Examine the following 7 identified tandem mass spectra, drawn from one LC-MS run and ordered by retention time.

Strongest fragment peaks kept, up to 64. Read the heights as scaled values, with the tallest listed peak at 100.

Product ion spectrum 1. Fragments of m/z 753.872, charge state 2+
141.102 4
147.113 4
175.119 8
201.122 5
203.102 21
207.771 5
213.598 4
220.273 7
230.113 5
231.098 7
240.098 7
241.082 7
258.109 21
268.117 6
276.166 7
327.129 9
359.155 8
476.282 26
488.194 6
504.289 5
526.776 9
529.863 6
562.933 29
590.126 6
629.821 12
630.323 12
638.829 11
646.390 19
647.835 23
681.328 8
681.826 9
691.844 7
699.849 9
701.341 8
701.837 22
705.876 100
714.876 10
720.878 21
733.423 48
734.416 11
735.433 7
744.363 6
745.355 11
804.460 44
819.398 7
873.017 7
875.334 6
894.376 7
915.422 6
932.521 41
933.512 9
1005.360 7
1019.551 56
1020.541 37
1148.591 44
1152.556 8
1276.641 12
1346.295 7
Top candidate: TEQESQASAVTVTR, confident, 99%
What each peak is: y1 at 175.12 | y2 at 276.17 | y4 at 476.28 | y6 at 646.39 | y7 at 733.42 | y8 at 804.46 | y9 at 932.52 | y10 at 1019.55 | y11 at 1148.59 | y12 at 1276.64 | y12 2+ at 638.83 | b2 at 231.10 | b3 at 359.16 | b4 at 488.19 | y12-H2O 2+ at 629.82 | y12-NH3 2+ at 630.32 | a2 at 203.10 | precursor-NH3 2+ at 745.36 | int(VT) at 201.12 | int(ASA) at 230.11 | int(EQ-H2O) at 240.10 | int(EQ) at 258.11

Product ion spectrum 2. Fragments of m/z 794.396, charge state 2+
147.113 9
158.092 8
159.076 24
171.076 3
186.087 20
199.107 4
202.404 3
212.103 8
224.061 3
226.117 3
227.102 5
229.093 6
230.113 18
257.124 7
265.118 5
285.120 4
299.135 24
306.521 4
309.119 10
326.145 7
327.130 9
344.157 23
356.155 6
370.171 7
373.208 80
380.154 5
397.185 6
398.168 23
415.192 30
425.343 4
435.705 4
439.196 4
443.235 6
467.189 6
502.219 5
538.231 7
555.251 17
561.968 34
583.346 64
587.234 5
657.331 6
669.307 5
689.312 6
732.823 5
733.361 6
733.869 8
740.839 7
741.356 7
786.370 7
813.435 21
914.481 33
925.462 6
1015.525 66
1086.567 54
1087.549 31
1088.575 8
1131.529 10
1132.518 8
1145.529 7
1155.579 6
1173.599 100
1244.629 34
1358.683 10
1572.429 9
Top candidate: SAANASATTTEPLPEK, confident, 99%
What each peak is: y1 at 147.11 | y3 at 373.21 | y5 at 583.35 | y7 at 813.44 | y8 at 914.48 | y9 at 1015.53 | y10 at 1086.57 | y11 at 1173.60 | y12 at 1244.63 | y13 at 1358.68 | b2 at 159.08 | b3 at 230.11 | b4 at 344.16 | b5 at 415.19 | b6 at 502.22 | y11-H2O at 1155.58 | b3-H2O at 212.10 | b4-H2O at 326.15 | b4-NH3 at 327.13 | b5-H2O at 397.19 | b5-NH3 at 398.17 | b7-H2O at 555.25 | int(AN-CO) at 158.09 | int(AN) at 186.09 | int(EP-CO) at 199.11 | int(EP) at 227.10 | int(AAN) at 257.12

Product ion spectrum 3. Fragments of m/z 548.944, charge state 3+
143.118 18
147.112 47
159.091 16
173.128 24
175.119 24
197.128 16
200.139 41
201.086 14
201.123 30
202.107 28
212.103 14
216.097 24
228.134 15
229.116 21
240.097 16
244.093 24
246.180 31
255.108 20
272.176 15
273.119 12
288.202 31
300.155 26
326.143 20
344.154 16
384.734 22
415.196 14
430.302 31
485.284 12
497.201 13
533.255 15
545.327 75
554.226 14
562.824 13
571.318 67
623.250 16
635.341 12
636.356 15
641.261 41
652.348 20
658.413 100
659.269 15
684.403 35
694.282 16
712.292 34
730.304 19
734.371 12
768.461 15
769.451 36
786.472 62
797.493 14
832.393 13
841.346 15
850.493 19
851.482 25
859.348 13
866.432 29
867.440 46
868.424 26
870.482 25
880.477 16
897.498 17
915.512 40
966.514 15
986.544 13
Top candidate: AGSGAGGGGSAEQLDALVK, confident, 99%
What each peak is: y1 at 147.11 | y2 at 246.18 | y4 at 430.30 | y5 at 545.33 | y6 at 658.41 | y7 at 786.47 | y8 at 915.51 | y9 at 986.54 | b3 at 216.10 | b4 at 273.12 | b5 at 344.15 | b10 at 659.27 | b11 at 730.30 | b12 at 859.35 | y7-H2O at 768.46 | y7-NH3 at 769.45 | y7-H2O 2+ at 384.73 | y8-H2O at 897.50 | b4-H2O at 255.11 | b5-H2O at 326.14 | b8-H2O at 497.20 | b9-H2O at 554.23 | b10-H2O at 641.26 | b11-H2O at 712.29 | b12-H2O at 841.35 | int(AE) at 201.09 | int(LD-CO) at 201.12 | int(LD) at 229.12 | int(LDA) at 300.16

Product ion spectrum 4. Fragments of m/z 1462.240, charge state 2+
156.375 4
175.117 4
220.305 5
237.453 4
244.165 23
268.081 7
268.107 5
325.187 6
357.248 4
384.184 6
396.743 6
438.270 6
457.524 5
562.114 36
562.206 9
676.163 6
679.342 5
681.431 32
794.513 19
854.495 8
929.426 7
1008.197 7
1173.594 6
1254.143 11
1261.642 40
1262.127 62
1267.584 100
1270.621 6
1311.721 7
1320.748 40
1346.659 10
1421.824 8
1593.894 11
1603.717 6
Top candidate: SNSIPQSQTGNSETATPTNVDLPQVIPK, probable, 90%
What each peak is: y2 at 244.17 | y3 at 357.25 | y6 at 681.43 | y7 at 794.51 | y12 at 1320.75 | y13 at 1421.82 | y15 at 1593.89 | y24 2+ at 1261.64 | b16 at 1603.72 | b4-H2O at 384.18 | int(PQV) at 325.19 | int(LPQV) at 438.27

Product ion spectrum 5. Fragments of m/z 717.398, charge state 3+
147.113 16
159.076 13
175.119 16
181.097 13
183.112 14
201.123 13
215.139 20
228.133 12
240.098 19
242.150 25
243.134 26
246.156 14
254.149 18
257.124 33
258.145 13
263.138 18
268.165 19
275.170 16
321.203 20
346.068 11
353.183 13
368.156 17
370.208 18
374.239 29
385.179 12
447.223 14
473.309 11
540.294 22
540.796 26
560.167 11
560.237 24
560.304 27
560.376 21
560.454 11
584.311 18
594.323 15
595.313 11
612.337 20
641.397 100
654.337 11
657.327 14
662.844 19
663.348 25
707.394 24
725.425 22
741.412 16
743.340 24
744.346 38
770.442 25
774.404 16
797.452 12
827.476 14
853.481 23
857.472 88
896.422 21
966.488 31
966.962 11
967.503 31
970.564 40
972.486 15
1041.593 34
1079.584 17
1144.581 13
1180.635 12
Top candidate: ELIQQLQQQALSEPAVVQK, confident, 99%
What each peak is: y1 at 147.11 | y2 at 275.17 | y3 at 374.24 | y4 at 473.31 | y6 at 641.40 | y6 2+ at 321.20 | y7 at 770.44 | y8 at 857.47 | y9 at 970.56 | y10 at 1041.59 | b2 at 243.13 | b5 at 612.34 | b6 at 725.43 | b7 at 853.48 | b10 at 1180.64 | y2-NH3 at 258.15 | b5-H2O at 594.32 | b5-NH3 at 595.31 | a2 at 215.14 | int(PAV) at 268.17 | int(IQQ) at 370.21

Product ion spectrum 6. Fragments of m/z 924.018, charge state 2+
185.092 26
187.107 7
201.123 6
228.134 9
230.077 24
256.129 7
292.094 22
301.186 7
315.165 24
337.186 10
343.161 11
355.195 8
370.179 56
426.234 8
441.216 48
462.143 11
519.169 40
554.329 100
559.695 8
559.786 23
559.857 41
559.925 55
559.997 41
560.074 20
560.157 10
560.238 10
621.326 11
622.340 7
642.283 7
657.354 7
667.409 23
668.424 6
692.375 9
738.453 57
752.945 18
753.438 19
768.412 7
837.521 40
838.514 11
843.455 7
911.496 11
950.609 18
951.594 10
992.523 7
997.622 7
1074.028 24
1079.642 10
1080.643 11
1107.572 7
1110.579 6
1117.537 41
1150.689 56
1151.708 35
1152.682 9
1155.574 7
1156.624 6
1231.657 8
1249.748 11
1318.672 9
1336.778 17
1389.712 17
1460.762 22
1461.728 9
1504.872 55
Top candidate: GGDIPASVAELVALPGVGPK, confident, 99%
What each peak is: y3 at 301.19 | y6 at 554.33 | y7 at 667.41 | y8 at 738.45 | y9 at 837.52 | y10 at 950.61 | y11 at 1079.64 | y12 at 1150.69 | y13 at 1249.75 | y14 at 1336.78 | y16 at 1504.87 | y16 2+ at 752.95 | b3 at 230.08 | b4 at 343.16 | b11-H2O at 992.52 | a4 at 315.17 | int(PAS) at 256.13 | int(PASV) at 355.20 | int(PASVA) at 426.23 | y11 iso1 at 1080.64

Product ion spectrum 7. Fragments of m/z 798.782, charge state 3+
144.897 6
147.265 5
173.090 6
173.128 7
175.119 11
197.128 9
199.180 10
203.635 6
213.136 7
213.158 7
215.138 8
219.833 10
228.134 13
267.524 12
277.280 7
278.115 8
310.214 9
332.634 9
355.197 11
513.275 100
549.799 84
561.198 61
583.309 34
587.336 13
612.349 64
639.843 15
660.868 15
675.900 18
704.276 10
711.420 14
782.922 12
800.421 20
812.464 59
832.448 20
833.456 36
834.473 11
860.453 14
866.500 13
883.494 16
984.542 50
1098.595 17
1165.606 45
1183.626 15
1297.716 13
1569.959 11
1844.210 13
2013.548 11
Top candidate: IPINISETDLSLLTATVVPPSGR selected as M+1, probable, 90%
What each peak is: y1 at 175.12 | y5 at 513.28 | y6 at 612.35 | y7 at 711.42 | y8 at 812.46 | y9 at 883.49 | y10 at 984.54 | b11 at 1183.63 | b11-H2O at 1165.61

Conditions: Sample species: Homo sapiens. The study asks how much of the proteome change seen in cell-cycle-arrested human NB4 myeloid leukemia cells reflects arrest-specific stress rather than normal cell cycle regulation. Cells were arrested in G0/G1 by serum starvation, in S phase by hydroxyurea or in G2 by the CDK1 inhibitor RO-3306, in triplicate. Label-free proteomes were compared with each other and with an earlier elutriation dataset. Sample details: strain: NB4; material: cells; medium: RPMI-1640; method: label-free nanoLC-MS/MS, Q Exactive, Top10 HCD. Fragmentation | HCD.